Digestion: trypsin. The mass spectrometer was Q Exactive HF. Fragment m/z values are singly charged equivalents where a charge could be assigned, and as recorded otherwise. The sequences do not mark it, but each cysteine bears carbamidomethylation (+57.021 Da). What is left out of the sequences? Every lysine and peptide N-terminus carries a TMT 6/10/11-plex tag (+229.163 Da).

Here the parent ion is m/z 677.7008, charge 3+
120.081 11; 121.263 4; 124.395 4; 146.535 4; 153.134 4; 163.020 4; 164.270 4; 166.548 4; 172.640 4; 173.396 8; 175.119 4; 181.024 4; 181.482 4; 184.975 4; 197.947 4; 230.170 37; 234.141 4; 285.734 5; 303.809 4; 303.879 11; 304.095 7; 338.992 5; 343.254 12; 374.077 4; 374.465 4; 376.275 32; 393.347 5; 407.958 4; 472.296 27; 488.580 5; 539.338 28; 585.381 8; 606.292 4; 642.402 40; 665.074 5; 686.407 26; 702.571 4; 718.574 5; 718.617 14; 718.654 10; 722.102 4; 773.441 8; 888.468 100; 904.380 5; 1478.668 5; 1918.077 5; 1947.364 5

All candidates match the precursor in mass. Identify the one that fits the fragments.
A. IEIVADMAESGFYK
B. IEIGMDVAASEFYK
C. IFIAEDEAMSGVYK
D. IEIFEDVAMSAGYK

IEIGMDVAASEFYK, choice B.

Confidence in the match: very strong, 99%
Peak assignments:
120.081	immonium F
230.170	cleaved tag
304.095	int(GMD)
343.254	b1
376.275	y1
472.296	b2
539.338	y2
585.381	b3
642.402	b4
686.407	y3
773.441	b5
888.468	b6